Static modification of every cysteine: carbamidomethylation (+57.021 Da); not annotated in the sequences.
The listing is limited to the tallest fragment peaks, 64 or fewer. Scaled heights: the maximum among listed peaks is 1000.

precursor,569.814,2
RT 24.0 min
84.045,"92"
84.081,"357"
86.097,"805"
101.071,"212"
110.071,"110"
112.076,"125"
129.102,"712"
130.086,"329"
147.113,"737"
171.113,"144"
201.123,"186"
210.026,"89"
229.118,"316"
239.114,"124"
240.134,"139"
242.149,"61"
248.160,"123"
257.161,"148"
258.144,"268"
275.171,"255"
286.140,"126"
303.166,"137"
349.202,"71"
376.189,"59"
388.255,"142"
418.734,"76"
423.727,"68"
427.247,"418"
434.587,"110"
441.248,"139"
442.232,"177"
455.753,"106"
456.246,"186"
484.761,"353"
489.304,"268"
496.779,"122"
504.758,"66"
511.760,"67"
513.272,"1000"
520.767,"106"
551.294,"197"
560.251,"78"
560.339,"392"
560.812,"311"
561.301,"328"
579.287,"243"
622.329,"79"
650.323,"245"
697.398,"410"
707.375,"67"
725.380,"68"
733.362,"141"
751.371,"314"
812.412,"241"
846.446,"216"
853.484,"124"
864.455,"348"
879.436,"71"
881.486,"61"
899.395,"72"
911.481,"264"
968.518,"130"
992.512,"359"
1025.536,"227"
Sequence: LGDK[Formyl]HATLQK, probability 90%
Mods: formylation on K4
Calculated mass: 1137.6142 Da
Matched intensity: 79%
Backbone bonds with an ion: 9 of 9
Protein: Transcription intermediary factor 1-beta (TRIM28, Q13263)
Location: 263-272
Annotation: 84.045 [Q-NH3 immonium]; 84.081 [K-NH3 immonium]; 86.097 [L/I immonium]; 101.071 [Q immonium]; 110.071 [H immonium]; 129.102 [y1-H2O]; 130.086 [y1-NH3]; 147.113 [y1]; 171.113 [b2]; 242.149 [internal LQ]; 257.161 [y2-H2O]; 258.144 [a3]; 275.171 [y2]; 286.140 [b3]; 349.202 [y6++]; 376.189 [b7++]; 388.255 [y3]; 418.734 [y7-NH3++]; 423.727 [b8-H2O++]; 427.247 [y7++]; 442.232 [b4]; 484.761 [y8++]; 489.304 [y4]; 504.758 [y9-NH3++]; 513.272 [y9++]; 551.294 [a5]; 560.339 [y5]; 560.812 [prec-H2O++]; 561.301 [prec-NH3++]; 579.287 [b5]; 622.329 [a6]; 650.323 [b6]; 697.398 [y6]; 733.362 [b7-H2O]; 751.371 [b7]; 846.446 [b8-H2O]; 853.484 [y7]; 864.455 [b8]; 968.518 [y8]; 992.512 [b9]; 1025.536 [y9]

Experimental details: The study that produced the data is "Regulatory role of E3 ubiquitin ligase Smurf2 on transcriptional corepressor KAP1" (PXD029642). The origin of the sample is Homo sapiens. Recorded for this sample: strain: HEK293T; material: cells; genotype: FLAG-KAP1 overexpression. For digestion, trypsin was used. Spectra were recorded on Q Exactive using HCD fragmentation.